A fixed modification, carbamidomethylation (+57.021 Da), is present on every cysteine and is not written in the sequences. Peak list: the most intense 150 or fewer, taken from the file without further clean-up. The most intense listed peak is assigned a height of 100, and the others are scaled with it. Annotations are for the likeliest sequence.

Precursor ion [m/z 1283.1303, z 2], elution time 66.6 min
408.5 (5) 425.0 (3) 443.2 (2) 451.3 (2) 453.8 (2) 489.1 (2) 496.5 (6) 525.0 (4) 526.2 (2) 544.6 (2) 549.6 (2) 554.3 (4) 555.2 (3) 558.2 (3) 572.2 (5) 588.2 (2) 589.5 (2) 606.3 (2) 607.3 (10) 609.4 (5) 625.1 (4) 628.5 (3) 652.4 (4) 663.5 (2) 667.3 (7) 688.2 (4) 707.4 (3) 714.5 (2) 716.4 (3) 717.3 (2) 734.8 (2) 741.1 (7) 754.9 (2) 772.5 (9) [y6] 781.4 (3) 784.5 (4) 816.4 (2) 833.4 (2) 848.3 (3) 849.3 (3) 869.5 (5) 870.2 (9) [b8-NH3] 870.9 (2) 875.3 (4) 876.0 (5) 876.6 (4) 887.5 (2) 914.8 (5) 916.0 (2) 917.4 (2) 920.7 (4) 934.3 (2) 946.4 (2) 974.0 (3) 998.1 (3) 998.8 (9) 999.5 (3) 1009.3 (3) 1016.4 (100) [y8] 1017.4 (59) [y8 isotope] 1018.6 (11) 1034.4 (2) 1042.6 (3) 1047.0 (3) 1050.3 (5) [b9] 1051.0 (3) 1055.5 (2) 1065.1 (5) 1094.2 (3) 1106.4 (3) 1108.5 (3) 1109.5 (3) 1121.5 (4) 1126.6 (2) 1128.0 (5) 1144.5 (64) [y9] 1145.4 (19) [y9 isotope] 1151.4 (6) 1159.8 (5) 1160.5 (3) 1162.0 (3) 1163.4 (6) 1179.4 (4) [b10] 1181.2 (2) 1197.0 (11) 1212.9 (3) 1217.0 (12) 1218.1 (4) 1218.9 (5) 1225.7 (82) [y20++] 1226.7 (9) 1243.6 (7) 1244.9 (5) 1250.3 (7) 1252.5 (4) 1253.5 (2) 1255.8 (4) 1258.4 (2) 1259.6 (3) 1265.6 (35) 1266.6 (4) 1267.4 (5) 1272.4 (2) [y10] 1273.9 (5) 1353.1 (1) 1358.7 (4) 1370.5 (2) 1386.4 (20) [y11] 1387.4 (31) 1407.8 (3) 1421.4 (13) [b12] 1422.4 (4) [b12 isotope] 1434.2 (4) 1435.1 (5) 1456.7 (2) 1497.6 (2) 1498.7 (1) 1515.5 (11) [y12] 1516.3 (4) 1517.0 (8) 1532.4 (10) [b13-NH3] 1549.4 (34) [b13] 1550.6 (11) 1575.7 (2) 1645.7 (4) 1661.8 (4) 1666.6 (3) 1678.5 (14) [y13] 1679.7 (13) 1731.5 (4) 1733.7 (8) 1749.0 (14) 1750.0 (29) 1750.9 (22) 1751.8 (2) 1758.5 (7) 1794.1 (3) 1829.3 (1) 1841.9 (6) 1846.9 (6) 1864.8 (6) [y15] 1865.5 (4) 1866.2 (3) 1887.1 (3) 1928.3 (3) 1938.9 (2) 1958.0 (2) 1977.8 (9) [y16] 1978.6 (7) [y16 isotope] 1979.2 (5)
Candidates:
1. DMNQVLDAYENKKPFYLYTGR | very strong, 99%
Formula: C116H173N29O35S | Monoisotopic mass: 2564.2370 Da | Mass error: +3.5 ppm | Share of listed intensity explained: 44% | Bond coverage: 10 of 20 | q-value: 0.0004 | Measured neutral mass: 2564.246 Da

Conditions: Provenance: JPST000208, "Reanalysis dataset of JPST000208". The sample is from Homo sapiens. Recorded for this sample: material: cultured cells; health: colorectal cancer; mixed cell lines: SW480 (non-metastatic) and SW620 (metastatic). The digestion used trypsin. Note that the instrument was LTQ Orbitrap Velos. Fragments were measured at unit resolution, so match them within 0.5 m/z.